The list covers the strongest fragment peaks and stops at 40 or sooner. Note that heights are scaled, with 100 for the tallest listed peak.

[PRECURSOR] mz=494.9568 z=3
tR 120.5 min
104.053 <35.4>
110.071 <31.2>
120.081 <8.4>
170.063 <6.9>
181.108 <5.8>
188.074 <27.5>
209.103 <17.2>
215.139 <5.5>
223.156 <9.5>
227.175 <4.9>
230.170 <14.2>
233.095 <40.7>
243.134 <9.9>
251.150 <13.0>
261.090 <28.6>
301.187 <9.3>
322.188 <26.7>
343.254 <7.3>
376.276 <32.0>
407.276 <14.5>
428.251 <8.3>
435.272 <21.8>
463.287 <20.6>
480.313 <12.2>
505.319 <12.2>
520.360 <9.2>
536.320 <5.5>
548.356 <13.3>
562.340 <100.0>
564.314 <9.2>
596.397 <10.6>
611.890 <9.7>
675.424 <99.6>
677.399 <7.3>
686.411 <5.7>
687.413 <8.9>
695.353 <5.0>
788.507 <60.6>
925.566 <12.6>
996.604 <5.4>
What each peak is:
104.053 M immonium
110.071 H immonium
181.108 int(AH-CO)
209.103 int(AH)
215.139 int(EL-CO)
223.156 int(HL-CO)
227.175 int(LL)
230.170 intact tag
233.095 a2
243.134 int(EL)
251.150 int(HL)
261.090 b2
322.188 int(LAH)
376.276 y1
435.272 int(LLAH)
463.287 y6++
505.319 y2
562.340 y3
611.890 y9++
675.424 y4
695.353 b6
788.507 y5
925.566 y6
996.604 y7
Peptide candidates:
#1 MELLAHLLGEK(tmt), probability 99%
Modifications: a TMT 6/10/11-plex tag on K11 | Chemical formula: C64[13C]4H116N15[15N]O18S | Theoretical neutral mass: 1481.8479 Da | Precursor error: +0.5 ppm | Explained intensity: 79% | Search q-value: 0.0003 | Taxon: Felis catus | Precursor neutral mass: 1481.849 Da

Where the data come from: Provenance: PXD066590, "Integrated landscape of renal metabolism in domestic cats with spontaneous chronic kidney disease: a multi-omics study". The material is from Felis catus. Sample details: material: kidney medulla. The digestion used trypsin. Mass spectrometer: Orbitrap Fusion Lumos.